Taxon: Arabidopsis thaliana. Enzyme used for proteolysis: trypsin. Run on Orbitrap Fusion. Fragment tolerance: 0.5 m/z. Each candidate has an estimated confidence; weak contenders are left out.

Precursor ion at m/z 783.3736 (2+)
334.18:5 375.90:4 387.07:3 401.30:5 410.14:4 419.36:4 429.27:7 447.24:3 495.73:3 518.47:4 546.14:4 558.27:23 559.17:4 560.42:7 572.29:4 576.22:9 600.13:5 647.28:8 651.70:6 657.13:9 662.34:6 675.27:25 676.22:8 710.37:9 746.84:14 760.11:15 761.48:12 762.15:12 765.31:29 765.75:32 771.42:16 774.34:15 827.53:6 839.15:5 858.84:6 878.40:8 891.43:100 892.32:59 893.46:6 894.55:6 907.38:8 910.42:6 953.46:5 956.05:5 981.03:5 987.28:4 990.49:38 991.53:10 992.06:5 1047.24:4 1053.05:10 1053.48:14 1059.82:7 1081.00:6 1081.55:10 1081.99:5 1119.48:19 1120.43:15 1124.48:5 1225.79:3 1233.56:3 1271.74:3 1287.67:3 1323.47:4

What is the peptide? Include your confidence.
ELGFEVPM[Oxidation]EEEIK, near certain, 99%

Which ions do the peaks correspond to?
647.28 -> y5, 891.43 -> y7, 990.49 -> y8, 495.73 -> y8^2, 1119.48 -> y9, 560.42 -> y9^2, 662.34 -> y11^2, 447.24 -> b4, 576.22 -> b5, 675.27 -> b6, 429.27 -> b4-H2O, 558.27 -> b5-H2O, 774.34 -> p-H2O^2, 676.22 -> b6 isotope, 892.32 -> y7 isotope, 991.53 -> y8 isotope, 1120.43 -> y9 isotope

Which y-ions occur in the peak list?
y5, y7, y8, y9 and y11.

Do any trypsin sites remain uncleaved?
It has none.